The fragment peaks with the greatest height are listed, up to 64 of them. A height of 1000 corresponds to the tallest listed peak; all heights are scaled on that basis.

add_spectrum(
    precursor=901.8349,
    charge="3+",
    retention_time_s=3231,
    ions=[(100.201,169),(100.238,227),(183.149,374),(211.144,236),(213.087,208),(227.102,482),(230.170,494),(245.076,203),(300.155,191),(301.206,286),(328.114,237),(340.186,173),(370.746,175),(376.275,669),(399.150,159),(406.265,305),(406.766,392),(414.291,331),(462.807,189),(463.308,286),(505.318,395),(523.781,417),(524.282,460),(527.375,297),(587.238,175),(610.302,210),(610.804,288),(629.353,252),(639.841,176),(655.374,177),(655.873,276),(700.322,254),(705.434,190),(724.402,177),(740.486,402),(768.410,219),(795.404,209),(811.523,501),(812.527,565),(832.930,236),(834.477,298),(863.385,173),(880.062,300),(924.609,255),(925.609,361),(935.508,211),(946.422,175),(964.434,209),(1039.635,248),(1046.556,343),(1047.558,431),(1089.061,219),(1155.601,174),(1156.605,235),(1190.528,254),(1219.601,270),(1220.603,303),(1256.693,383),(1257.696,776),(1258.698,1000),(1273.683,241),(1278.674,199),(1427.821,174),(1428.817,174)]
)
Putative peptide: unidentified
Neutral mass: 2702.483 Da

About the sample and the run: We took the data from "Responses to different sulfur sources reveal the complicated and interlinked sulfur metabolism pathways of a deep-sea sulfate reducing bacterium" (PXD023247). Sample origin: Oceanidesulfovibrio marinus. Experimental condition: run type: fraction series; strain: CS1; material: cells. Enzyme used for proteolysis: trypsin. The fragmentation method was HCD, and the measurements were made on Q Exactive Plus.